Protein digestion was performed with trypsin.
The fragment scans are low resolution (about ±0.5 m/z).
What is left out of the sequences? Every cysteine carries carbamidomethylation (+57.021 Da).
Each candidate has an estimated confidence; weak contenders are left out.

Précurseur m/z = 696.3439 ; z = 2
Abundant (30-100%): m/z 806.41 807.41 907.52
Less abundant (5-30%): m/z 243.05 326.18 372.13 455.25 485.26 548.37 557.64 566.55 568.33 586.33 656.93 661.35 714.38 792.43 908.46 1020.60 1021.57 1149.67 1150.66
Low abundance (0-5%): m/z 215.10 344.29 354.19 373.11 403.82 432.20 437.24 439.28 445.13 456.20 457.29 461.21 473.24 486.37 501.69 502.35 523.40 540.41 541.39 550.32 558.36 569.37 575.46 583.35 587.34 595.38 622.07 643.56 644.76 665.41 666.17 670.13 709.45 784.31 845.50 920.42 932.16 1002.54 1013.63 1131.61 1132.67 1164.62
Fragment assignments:
432.20 y4
595.38 y5 +Y
709.45 y6 +N
806.41 y7 +P
403.82 y7 2+
907.52 y8 +T
1020.60 y9 +L
1149.67 y10 +E
575.46 y10 2+
243.05 b2 +LE
372.13 b3 +E
485.26 b4 +L
586.33 b5 +T
1002.54 y9-H2O
354.19 b3-H2O
568.33 b5-H2O
665.41 b6-H2O
215.10 a2
344.29 a3
457.29 a4
558.36 a5
373.11 b3 isotope
486.37 b4 isotope
569.37 b5-H2O isotope
587.34 b5 isotope
807.41 y7 isotope
908.46 y8 isotope
1021.57 y9 isotope
1150.66 y10 isotope
Match: LEELTPNYGAER
Posterior probability: 99%
Chemical formula: C60H94N16O22
Calculated mass: 1390.6729 Da
Explained intensity: 73%
Cleavages seen: 7 of 11
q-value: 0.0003
Residues whose order the peaks leave open: L1-E2, G9-R12